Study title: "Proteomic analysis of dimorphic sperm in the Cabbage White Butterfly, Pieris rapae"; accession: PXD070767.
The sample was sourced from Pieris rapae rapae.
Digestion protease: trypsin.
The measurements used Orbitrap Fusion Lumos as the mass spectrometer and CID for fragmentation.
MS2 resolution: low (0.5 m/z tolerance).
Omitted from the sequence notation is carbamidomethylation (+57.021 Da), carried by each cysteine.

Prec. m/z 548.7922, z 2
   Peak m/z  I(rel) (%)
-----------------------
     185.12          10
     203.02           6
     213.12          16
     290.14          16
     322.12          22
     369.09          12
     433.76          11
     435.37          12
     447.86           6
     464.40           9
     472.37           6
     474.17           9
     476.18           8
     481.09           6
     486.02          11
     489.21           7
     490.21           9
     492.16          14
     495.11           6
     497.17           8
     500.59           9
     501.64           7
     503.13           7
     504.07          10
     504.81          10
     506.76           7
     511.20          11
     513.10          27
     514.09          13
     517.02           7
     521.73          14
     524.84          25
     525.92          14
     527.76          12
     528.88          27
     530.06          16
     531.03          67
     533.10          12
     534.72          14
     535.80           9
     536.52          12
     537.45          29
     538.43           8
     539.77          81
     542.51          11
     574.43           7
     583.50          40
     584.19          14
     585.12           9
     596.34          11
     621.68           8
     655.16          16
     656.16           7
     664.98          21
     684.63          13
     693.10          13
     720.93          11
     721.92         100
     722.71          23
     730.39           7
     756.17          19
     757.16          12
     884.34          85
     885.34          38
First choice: IVGATAFDFR
Posterior probability: 99%
Modified residues: none
Calculated monoisotopic mass: 1095.5713 Da
Error: -1.3 ppm
Bond coverage: 6 of 9
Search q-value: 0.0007
Peak assignments: y2 +FR = 322.12; y4 +FD = 584.19; y5 +A = 655.16; y6 +T = 756.17; y8 +GA = 884.34; y9^2 +V = 492.16; b2 +IV = 213.12; b6-18 = 495.11; a2 = 185.12; parent-18^2 = 539.77; y5 M+1 = 656.16; y6 M+1 = 757.16; y8 M+1 = 885.34